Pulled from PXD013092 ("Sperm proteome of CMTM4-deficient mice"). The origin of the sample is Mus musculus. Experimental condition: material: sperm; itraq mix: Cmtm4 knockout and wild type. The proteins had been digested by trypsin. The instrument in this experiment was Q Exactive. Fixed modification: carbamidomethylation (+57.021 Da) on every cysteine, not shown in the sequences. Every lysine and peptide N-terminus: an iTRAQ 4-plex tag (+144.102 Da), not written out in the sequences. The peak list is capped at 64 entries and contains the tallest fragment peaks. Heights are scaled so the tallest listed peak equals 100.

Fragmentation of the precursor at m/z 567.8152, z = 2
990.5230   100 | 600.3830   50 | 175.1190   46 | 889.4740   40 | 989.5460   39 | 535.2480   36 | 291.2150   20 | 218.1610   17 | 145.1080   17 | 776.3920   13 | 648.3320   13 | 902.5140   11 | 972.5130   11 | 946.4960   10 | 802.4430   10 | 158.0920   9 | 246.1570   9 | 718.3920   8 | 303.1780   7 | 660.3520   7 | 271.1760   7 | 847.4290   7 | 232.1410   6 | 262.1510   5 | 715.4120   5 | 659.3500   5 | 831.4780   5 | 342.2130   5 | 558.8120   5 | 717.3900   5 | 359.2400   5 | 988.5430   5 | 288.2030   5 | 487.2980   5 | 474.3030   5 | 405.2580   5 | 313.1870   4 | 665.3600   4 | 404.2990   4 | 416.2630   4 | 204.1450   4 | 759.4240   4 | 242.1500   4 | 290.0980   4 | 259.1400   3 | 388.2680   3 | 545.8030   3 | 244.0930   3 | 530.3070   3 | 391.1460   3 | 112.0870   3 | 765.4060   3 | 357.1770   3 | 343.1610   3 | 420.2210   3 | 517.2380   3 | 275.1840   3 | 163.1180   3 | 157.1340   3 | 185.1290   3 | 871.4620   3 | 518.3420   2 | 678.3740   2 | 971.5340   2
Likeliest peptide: TSSDLQALR (prob. 0.99)
Mass error: -0.3 ppm
Matched intensity: 52%
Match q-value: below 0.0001
From protein: Coiled-coil domain-containing protein 39 (Ccdc39, Q9D5Y1)
Taxon: Mus musculus
Precursor neutral mass: 1133.616 Da
Peak annotations: 600.3830: y5, 175.1190: y1, 889.4740: y8, 535.2480: b4, 218.1610: a1, 145.1080: tag ion, 776.3920: b6, 648.3320: b5, 802.4430: y7, 158.0920: y1-NH3, 246.1570: b1, 271.1760: y2-NH3, 847.4290: b7, 715.4120: y6, 342.2130: y3-NH3, 558.8120: prec-H2O++, 359.2400: y3, 288.2030: y2, 487.2980: y4, 313.1870: internal LQA, 242.1500: internal LQ, 290.0980: internal SSD, 112.0870: R-NH3 immonium, 357.1770: internal DLQ, 420.2210: b3, 517.2380: b4-H2O, 157.1340: internal AL-CO, 185.1290: internal AL, 871.4620: y8-H2O